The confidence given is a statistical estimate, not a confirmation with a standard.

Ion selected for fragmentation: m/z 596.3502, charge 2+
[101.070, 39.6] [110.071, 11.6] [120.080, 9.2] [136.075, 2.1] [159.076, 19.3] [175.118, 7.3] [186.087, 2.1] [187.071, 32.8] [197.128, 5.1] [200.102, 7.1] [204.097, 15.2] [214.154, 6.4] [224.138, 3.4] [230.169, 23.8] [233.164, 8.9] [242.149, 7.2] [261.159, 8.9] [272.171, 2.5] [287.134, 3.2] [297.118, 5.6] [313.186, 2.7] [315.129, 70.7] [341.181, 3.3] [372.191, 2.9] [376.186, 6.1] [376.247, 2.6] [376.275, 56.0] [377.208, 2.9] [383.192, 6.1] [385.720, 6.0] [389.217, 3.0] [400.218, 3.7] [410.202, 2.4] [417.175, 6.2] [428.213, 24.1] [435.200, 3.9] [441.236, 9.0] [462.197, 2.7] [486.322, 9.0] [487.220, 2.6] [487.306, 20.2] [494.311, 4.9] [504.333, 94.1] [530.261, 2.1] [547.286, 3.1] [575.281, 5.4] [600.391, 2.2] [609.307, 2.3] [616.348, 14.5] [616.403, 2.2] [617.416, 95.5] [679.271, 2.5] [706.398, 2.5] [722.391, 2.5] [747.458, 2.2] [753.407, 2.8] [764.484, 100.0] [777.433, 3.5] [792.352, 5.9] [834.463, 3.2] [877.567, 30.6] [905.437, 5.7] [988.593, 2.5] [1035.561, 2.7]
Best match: DAQLFIQK[TMT6plex] (secure)
Chemical formula: C52[13C]4H91N12[15N]O15 | Theoretical neutral mass: 1190.6862 Da | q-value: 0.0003 | Neutral mass: 1190.686 Da | Residues whose order the peaks leave open: D1-A2
Marked peaks: {"376.275": "y1+", "504.333": "y2+", "617.416": "y3+", "764.484": "y4+", "877.567": "y5+", "187.071": "b2+", "315.129": "b3+", "428.213": "b4+", "575.281": "b5+", "486.322": "y2-H2O+", "487.306": "y2-NH3+", "600.391": "y3-NH3+", "747.458": "y4-NH3+", "988.593": "y6-NH3+", "297.118": "b3-H2O+", "410.202": "b4-H2O+", "159.076": "a2+", "287.134": "a3+", "400.218": "a4+", "547.286": "a5+", "200.102": "internal AQ", "214.154": "internal QL-CO", "233.164": "internal LF-CO", "242.149": "internal QL", "261.159": "internal LF", "313.186": "internal AQL", "389.217": "internal QLF", "101.070": "imm. Q", "120.080": "imm. F", "230.169": "tag ion"}

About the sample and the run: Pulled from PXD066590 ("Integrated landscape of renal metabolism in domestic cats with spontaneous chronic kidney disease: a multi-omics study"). The sample was taken from Felis catus. Experimental condition: material: kidney cortex. Digestion was done with trypsin. The peptides were measured on Orbitrap Fusion Lumos.